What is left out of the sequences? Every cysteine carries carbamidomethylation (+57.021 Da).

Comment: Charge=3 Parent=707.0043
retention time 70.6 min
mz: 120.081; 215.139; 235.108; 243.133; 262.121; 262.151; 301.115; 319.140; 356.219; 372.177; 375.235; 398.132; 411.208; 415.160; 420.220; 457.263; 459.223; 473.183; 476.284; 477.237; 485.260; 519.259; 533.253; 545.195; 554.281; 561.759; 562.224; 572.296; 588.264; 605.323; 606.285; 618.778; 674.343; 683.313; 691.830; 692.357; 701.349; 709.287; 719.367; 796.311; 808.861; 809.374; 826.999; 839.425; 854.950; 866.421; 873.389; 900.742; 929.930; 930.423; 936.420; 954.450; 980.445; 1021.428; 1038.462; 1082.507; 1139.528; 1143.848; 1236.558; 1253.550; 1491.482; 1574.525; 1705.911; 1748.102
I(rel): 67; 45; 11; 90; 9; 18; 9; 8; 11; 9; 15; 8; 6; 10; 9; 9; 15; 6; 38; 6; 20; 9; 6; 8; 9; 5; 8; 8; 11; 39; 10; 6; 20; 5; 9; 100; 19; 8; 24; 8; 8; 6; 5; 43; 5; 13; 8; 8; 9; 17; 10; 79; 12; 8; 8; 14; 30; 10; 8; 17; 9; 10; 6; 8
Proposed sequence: IEIESFFNGQDFSETLSR 99%
PTMs: none; Precursor mass error: +0.2 ppm; Share of listed intensity explained: 80%; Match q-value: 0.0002; Species: Schizosaccharomyces pombe; Order not fixed by the main ion series: I1-E2, S17-R18
Ions assigned: imm F = 120.081, a2 = 215.139, int(SF) = 235.108, b2 = 243.133, int(FN) = 262.121, y2 = 262.151, int(GQD) = 301.115, int(FNG) = 319.140, b3 = 356.219, int(EIE) = 372.177, y3 = 375.235, y7-H2O(2+) = 411.208, int(NGQD) = 415.160, y7(2+) = 420.220, a4 = 457.263, y4 = 476.284, int(IESF) = 477.237, b4 = 485.260, y9-NH3(2+) = 533.253, b5-H2O = 554.281, y10-NH3(2+) = 561.759, b5 = 572.296, y5 = 605.323, y11-NH3(2+) = 618.778, y6-H2O = 674.343, y12-H2O(2+) = 691.830, y6 = 692.357, b6-H2O = 701.349, b6 = 719.367, y14-H2O(2+) = 808.861, y14-NH3(2+) = 809.374, y7 = 839.425, b7 = 866.421, y15-H2O(2+) = 873.389, y16-H2O(2+) = 929.930, y16-NH3(2+) = 930.423, y8 = 954.450, y9 = 1082.507, y10 = 1139.528, y11-NH3 = 1236.558

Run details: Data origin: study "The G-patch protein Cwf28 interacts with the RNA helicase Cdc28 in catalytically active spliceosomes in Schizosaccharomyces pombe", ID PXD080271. Sampled organism(s): Schizosaccharomyces pombe. The sample: strain: h- cwf28-TAP::KanMX4; genotype: Cwf28 C-terminally TAP-tagged; material: tandem affinity purification eluate from cells; treatment: bait: Cwf28-TAP; medium: YE + 5S, 32 °C; extract: tandem affinity purification, tryptic digest. Proteins were digested with trypsin. Tandem mass spectra were obtained on LTQ Orbitrap Elite by means of HCD fragmentation.